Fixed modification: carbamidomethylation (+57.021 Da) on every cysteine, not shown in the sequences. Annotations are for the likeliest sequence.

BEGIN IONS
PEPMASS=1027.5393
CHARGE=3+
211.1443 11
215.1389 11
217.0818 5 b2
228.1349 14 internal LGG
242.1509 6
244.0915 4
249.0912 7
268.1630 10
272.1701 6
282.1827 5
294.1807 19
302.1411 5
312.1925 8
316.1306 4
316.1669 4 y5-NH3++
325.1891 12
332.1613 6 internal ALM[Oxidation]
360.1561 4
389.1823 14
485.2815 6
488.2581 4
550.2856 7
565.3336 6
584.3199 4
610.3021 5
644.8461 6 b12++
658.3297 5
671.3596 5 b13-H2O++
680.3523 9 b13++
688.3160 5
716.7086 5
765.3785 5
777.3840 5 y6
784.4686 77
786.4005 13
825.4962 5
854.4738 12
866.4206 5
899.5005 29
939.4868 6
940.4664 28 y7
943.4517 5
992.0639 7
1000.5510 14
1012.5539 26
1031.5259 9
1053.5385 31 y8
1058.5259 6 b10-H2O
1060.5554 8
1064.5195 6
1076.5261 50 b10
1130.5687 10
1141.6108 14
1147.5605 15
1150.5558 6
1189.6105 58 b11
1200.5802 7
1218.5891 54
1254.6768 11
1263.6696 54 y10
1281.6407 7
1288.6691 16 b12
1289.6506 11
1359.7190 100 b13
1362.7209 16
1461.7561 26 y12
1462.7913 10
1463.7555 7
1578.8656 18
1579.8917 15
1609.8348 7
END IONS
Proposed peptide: SELGGKFEDLIVALM[Oxidation]TPPIIYEVTCLR, 90%
Modified residues: oxidation on M15
Chemical formula: C139H226N32O42S2
Theoretical neutral mass: 3079.5974 Da
Mass error: -0.4 ppm
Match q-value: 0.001
Protein: Annexin (anxa5b, Q803A1)
Protein's organism: Danio rerio
Neutral mass: 3079.596 Da
Order not shown by the fragments: S1-E2, L3-L10, L14-M15, T16-P17, P18-I19, E22-R27

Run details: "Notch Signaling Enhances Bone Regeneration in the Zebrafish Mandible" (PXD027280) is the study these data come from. Biological source: Danio rerio. Sample details: material: regenerating mandible tissue. Protein cleavage by trypsin. What were the spectra measured on? Q Exactive HF. Where isotope peaks gave a fragment's charge, it was converted to its singly charged m/z.